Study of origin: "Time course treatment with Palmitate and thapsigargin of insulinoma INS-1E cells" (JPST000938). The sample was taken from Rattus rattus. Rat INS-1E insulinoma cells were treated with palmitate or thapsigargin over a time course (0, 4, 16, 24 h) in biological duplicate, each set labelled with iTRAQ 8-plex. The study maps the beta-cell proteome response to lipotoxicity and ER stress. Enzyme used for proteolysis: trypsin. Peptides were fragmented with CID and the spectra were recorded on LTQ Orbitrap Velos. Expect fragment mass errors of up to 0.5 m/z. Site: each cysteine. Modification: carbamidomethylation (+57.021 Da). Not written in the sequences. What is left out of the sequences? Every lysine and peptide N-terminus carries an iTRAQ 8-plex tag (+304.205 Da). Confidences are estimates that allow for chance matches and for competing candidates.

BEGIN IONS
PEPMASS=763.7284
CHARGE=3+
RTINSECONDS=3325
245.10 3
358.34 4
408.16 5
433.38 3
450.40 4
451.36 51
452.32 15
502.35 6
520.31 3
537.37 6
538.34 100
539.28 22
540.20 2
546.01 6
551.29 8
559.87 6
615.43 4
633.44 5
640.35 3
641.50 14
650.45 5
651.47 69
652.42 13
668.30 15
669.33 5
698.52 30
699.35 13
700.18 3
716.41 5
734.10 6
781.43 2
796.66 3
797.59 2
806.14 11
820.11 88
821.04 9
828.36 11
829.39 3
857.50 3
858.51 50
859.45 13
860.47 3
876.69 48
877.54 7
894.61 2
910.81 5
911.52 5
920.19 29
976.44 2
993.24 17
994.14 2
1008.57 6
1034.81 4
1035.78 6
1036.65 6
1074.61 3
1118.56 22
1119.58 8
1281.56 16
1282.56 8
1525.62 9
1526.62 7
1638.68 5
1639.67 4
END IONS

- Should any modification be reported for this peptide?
  Yes, this peptide has oxidation on M1.

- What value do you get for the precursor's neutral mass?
  2288.163 Da; that is (m/z − 1.00728) times 3.

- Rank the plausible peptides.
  {"M[Oxidation]VFCPYYDEILSK": 0.99}

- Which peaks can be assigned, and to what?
  - 433.38: y1-H2O
- 451.36: y1
- 520.31: y2-H2O
- 538.34: y2
- 539.28: y2 isotope
- 551.29: b2
- 559.87: b6++
- 633.44: y3-H2O
- 641.50: b7++
- 651.47: y3
- 652.42: y3 isotope
- 668.30: y8++
- 698.52: b3
- 699.35: b3 isotope
- 716.41: y9++
- 796.66: y10++
- 820.11: b10++
- 858.51: b4
- 859.45: b4 isotope
- 876.69: b11++
- 920.19: b12++
- 1008.57: y6
- 1118.56: b6
- 1119.58: b6 isotope
- 1281.56: b7
- 1282.56: b7 isotope
- 1525.62: b9
- 1526.62: b9 isotope
- 1638.68: b10
- 1639.67: b10 isotope

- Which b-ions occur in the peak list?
  b2, b3, b4, b6, b7, b9, b10, b11 and b12.

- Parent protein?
  Similar to RIKEN cDNA C130096D04 gene (Predicted) (Tcp11l1, A6HNU7, Rattus norvegicus), residues 492 to 504.

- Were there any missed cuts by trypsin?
  None present.